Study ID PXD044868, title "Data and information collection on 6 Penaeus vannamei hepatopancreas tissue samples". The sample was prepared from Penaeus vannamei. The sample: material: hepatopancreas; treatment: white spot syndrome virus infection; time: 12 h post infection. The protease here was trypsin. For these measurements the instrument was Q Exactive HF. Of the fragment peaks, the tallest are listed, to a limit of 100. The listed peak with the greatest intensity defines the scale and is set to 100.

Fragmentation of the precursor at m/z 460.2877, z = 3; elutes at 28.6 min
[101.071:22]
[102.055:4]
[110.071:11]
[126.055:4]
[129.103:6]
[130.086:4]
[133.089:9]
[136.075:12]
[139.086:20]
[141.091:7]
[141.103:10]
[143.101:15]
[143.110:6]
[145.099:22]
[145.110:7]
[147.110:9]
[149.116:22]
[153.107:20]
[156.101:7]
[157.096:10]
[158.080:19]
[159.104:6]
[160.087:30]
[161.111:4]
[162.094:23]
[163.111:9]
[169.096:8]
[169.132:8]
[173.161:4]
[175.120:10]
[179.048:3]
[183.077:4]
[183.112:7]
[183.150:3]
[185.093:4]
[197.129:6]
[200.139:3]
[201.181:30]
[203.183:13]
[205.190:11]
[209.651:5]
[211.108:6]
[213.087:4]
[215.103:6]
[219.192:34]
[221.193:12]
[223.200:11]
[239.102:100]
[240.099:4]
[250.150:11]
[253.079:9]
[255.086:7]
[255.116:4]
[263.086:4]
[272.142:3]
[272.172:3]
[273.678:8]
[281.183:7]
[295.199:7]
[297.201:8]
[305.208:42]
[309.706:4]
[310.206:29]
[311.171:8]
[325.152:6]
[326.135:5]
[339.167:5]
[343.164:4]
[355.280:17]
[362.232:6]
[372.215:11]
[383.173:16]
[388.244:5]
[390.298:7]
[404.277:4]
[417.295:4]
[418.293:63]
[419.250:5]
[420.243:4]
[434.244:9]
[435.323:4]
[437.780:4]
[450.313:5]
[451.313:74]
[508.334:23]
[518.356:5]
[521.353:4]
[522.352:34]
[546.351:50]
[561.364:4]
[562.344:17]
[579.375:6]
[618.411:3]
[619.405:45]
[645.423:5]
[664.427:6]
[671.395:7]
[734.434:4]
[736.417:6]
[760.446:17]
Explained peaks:
451.313,y1 +K[iTRAQ8plex]
522.352,y2 +A
619.405,y3 +P
310.206,y3++
734.434,y4 +D
418.293,b1 +[iTRAQ8plex]-I
546.351,b2 +Q
645.423,b3 +V
760.446,b4 +D
390.298,a1
518.356,a2
101.071,immonium Q
Candidate peptides: {"[iTRAQ8plex]-IQVDPAK[iTRAQ8plex]": "99%"}
Monoisotopic mass: 1377.8441 Da | Cleavages seen: 6 of 6 | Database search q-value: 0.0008 | Taxon: Penaeus vannamei | Observed mass: 1377.841 Da | Order taken from the database: none